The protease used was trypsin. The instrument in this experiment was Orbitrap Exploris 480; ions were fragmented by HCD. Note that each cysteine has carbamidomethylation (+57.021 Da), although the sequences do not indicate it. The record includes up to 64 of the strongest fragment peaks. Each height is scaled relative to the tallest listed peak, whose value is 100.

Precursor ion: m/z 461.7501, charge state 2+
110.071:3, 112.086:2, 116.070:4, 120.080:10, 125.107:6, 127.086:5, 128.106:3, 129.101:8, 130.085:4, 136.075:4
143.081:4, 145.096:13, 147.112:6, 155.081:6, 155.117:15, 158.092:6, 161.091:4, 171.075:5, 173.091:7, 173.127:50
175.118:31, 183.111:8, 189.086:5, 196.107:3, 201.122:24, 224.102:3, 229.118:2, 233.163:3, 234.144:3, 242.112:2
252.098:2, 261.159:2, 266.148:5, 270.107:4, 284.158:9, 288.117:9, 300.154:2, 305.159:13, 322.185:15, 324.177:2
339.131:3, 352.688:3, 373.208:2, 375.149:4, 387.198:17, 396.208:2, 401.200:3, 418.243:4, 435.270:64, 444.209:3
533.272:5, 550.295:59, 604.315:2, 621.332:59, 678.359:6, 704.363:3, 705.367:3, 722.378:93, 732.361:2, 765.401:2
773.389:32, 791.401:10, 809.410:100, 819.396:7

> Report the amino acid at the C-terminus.
Arginine (R).

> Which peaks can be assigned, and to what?
- y1+, 175.118
- y2+, 322.185
- y3+, 435.270
- y4+, 550.295
- y5+, 621.332
- y6+, 722.378
- y7+, 809.410
- b2+, 201.122
- b4+, 373.208
- y1-NH3+, 158.092
- y2-NH3+, 305.159
- y3-NH3+, 418.243
- y4-NH3+, 533.272
- y6-H2O+, 704.363
- y6-H2O++, 352.688
- y7-H2O+, 791.401
- y7-H2O++, 396.208
- b2-H2O+, 183.111
- b3-H2O+, 284.158
- a2+, 173.127
- TA-CO internal, 145.096
- TA-H2O internal, 155.081
- ST-CO internal, 161.091
- ST-H2O internal, 171.075
- TA internal, 173.091
- ST internal, 189.086
- DL internal, 229.118
- LF-CO internal, 233.163
- LF internal, 261.159
- TAD-H2O internal, 270.107
- TAD internal, 288.117
- ADL internal, 300.154
- STAD internal, 375.149
- TADL internal, 401.200
- R-NH3 immonium, 112.086
- F immonium, 120.080

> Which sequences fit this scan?
LSTADLFR
How sure: very high, 99%